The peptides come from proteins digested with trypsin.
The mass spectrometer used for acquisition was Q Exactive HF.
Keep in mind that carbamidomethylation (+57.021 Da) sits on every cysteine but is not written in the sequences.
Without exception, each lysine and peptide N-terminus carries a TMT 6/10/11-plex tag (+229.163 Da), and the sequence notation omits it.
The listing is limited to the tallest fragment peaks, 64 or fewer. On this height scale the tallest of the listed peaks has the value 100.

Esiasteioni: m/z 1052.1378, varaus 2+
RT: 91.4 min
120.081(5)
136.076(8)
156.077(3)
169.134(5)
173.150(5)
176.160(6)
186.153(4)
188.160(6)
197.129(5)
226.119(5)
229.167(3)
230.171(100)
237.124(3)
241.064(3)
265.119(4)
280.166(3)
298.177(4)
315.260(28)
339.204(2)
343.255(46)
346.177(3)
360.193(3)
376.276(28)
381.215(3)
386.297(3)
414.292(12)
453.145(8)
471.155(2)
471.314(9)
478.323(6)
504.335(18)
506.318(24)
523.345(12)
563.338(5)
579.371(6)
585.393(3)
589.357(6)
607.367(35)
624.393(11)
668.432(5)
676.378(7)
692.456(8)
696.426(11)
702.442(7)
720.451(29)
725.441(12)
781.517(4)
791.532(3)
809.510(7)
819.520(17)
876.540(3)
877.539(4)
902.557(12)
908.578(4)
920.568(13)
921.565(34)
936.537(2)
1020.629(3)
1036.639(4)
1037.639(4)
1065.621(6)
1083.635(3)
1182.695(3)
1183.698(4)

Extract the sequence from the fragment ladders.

In neutral form, the 2+ precursor at m/z 1052.1378 has a mass of 2102.261 Da.

From the C-terminus, the y series, with water plus one proton (19.018) as its origin:
y1 376.276: +357.258 = K(+229.16)
y2 523.345: +147.069 = F
y3 624.393: +101.048 = T
y4 725.441: +101.048 = T
y6 921.565: +196.124 = a gap that could be P + V
y7 1020.629: +99.064 = V
y8 1183.698: +163.069 = Y
Last y -> MH+ (whole peptide): 919.57 = an open gap

b ions, from the N-terminus, starting at a proton (1.007):
b1 343.255: +342.248 = L/I with the terminal +229.16
b2 506.318: +163.063 = Y
b3 607.367: +101.049 = T
b4 720.451: +113.084 = L/I
b5 819.520: +99.069 = V
b6 920.568: +101.048 = T
b7 1083.635: +163.067 = Y
b8 1182.695: +99.060 = V

Partial sequence: LYTLVTYV[196.124 Da]TTFK. Any L could be I.

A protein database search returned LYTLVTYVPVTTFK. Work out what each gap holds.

PV accounts for the 196.124 gap (calc. 196.121).
Calculated mass 2102.243 Da; observed 2102.261 Da.

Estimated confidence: near certain, 99%
Peaks accounted for:
230.171: cleaved tag
343.255: b1
607.367: b3
921.565: y6
720.451: b4
315.260: a1
376.276: y1
506.318: b2
819.520: b5
920.568: b6
725.441: y4
523.345: y2
902.557: b6-H2O
624.393: y3
692.456: a4
136.076: imm(Y)
702.442: b4-H2O
589.357: b3-H2O
579.371: a3
478.323: a2
1065.621: b7-H2O
197.129: int(VP)
120.081: imm(F)
169.134: int(VP-CO)
265.119: int(YT)
298.177: int(PVT)
1183.698: y8
1020.629: y7
1083.635: b7
237.124: int(YT-CO)
280.166: int(PVT-H2O)
360.193: int(YVP)
1182.695: b8
Probably mixed in: LAGPQLVQMFIGDGAK/2 at m/z 1052.11, with b2 414.292, b3 471.314, y3 504.335, b5 696.426, b6 809.510, b7 908.578, y7 936.537, b8 1036.639